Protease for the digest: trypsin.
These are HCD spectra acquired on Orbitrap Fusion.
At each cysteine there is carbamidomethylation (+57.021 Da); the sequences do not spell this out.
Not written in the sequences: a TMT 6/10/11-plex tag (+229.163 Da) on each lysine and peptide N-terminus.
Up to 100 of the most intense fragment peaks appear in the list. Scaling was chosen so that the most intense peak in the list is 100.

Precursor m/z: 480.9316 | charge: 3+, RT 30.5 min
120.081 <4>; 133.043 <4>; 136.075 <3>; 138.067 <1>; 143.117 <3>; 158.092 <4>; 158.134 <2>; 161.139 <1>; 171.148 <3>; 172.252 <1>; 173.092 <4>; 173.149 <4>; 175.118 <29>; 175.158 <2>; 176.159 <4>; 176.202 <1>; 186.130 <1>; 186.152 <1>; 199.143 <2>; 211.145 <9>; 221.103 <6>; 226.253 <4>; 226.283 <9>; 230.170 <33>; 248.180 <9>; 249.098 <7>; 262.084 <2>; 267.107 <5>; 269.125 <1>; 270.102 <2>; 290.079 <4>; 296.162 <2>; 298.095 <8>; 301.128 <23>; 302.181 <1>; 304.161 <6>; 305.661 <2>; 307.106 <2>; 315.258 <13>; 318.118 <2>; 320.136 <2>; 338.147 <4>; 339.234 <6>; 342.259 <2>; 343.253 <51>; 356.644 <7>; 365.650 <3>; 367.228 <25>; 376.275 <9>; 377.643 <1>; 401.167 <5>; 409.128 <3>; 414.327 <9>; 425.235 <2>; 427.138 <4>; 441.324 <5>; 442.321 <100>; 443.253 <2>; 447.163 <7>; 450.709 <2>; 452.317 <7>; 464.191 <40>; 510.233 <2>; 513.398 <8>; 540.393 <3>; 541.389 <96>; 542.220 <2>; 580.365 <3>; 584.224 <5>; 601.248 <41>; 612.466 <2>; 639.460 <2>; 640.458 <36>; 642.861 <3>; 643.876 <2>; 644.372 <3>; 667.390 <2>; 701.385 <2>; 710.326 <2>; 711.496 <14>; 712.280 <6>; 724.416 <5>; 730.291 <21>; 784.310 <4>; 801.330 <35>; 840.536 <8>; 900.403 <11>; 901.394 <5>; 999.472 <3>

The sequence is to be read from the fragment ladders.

The precursor at m/z 480.9316 with charge 3+ has a neutral mass of 1439.773 Da.

The y ions, taken from the C-terminus, build up from water plus a proton (19.018):
y1 175.118: +156.100 = R
y2 304.161: +129.043 = E
y3 464.191: +160.030 = C(+57.02)
y4 601.248: +137.057 = H
y5 730.291: +129.043 = E
y6 801.330: +71.039 = A
y7 900.403: +99.073 = V
y8 999.472: +99.069 = V
Step from the final y ion to the whole peptide (MH+): 441.31 = a gap, perhaps L/I + V, after taking off the terminal +229.16

We read the b series from the N-terminus, starting from a proton (1.007):
b1 343.253: +342.246 = L/I with the terminal +229.16
b2 442.321: +99.068 = V
b3 541.389: +99.068 = V
b4 640.458: +99.069 = V
b5 711.496: +71.038 = A
b6 840.536: +129.040 = E

LVVVAEHCER matches; calculated mass 1439.776 Da. The masses do not tell L from I, so that choice is not read from the ladders.

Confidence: very high
Assignments: 442.32 [b2] | 541.39 [b3] | 343.25 [b1] | 601.25 [y4] | 464.19 [y3] | 640.46 [b4] | 801.33 [y6] | 230.17 [cleaved tag] | 175.12 [y1] | 301.13 [y4^2+] | 730.29 [y5] | 711.50 [b5] | 315.26 [a1] | 900.40 [y7] | 414.33 [a2] | 840.54 [b6] | 513.40 [a3] | 298.10 [int HC] | 447.16 [y3-NH3] | 356.64 [y5-H2O^2+] | 249.10 [int EH-H2O] | 304.16 [y2] | 712.28 [y5-H2O] | 267.11 [int EH] | 401.17 [y6^2+] | 584.22 [y4-NH3] | 427.14 [int EHC] | 158.09 [y1-NH3] | 290.08 [int CE] | 338.15 [int AEH] | 133.04 [imm C(cam)] | 999.47 [y8] | 365.65 [y5^2+] | 171.15 [int VV-CO] | 409.13 [int EHC-H2O] | 612.47 [a4] | 199.14 [int VV] | 270.10 [int HC-CO] | 262.08 [int CE-CO] | 320.14 [int AEH-H2O]